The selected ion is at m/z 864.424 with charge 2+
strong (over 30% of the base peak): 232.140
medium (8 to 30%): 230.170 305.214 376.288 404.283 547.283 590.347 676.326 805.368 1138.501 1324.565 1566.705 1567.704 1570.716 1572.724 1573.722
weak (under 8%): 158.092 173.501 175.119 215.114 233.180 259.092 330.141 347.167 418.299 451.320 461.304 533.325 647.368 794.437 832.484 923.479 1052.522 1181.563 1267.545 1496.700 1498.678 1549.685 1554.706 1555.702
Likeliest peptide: (+304.21)-VGEGFEEETVDGR
Probability correct: 99%
Modified residues: a TMTpro tag on the N-terminus; Calculated mass: 1726.8334 Da; Backbone bonds with an ion: 11 of 12; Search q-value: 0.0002; Protein: Cellular retinoic acid-binding protein 1 (Crabp1, P62966); Location: 68-80; Order taken from the database: T9-V10
Ion assignments: 232.140: y2; 404.283: b1; 376.288: a1; 305.214: whole tag; 547.283: y5; 1324.565: y12; 1138.501: y10; 805.368: y7; 676.326: y6; 590.347: b3; 175.119: y1; 923.479: b6; 794.437: b5; 647.368: b4; 215.114: y2-NH3; 158.092: y1-NH3; 330.141: y3-NH3; 1052.522: b7; 461.304: b2; 347.167: y3; 1181.563: b8; 259.092: int(EE); 1496.700: b11; 1267.545: y11

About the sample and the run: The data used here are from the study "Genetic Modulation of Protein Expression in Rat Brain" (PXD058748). The biological source of the sample is Rattus norvegicus. Recorded for this sample: material: whole brain. The protein sample was treated with trypsin for digestion. Instrument used: Orbitrap Fusion. Fragmentation used: HCD.